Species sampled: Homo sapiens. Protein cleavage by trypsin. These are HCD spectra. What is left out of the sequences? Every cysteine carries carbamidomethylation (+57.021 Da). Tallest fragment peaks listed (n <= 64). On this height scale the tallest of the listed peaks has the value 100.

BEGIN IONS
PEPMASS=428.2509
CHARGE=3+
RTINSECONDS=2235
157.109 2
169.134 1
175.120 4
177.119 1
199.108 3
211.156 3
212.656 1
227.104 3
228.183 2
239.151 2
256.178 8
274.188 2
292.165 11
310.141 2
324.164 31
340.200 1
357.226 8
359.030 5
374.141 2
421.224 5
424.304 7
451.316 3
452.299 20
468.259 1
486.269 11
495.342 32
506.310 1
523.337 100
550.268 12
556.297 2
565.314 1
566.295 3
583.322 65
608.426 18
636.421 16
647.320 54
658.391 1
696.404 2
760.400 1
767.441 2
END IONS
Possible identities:
- RVPVALPEM[Oxidation]VR, 0.99
Modifications: oxidation on M9
Molecular formula: C56H99N17O15S
Share of listed intensity explained: 94%
Backbone bonds with an ion: 9 of 10
Protein match: Spermatogenesis-associated protein 20 (SPATA20, Q8TB22)
Protein positions: 682-692
Taxon: Homo sapiens
Neutral mass: 1281.731 Da
Ions assigned: y1-H2O = 157.109 | y1 = 175.120 | b3++ = 177.119 | internal PE-CO = 199.108 | internal PE = 227.104 | a2 = 228.183 | b2-NH3 = 239.151 | b2 = 256.178 | y2 = 274.188 | y5-CH4SO++ = 292.165 | y5++ = 324.164 | y3-CH4SO = 357.226 | internal PEM[Oxidation] = 374.141 | y3 = 421.224 | a4 = 424.304 | b4 = 452.299 | y4-CH4SO = 486.269 | a5 = 495.342 | b5-NH3 = 506.310 | b5 = 523.337 | y4 = 550.268 | y5-CH4SO = 583.322 | a6 = 608.426 | b6 = 636.421 | y5 = 647.320 | y6-CH4SO = 696.404 | y6 = 760.400 | y7-CH4SO = 767.441